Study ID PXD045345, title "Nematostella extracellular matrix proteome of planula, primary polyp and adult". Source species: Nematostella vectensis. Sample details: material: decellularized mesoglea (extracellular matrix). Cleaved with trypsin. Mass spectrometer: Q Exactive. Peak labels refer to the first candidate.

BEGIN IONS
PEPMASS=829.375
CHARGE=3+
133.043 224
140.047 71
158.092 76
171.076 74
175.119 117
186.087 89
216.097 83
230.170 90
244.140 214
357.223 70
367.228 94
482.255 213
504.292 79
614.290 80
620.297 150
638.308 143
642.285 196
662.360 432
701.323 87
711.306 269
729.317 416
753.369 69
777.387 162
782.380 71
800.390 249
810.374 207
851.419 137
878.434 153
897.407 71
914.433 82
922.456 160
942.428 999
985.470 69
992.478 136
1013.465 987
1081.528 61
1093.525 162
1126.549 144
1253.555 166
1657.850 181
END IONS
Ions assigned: none
What it could be: not identified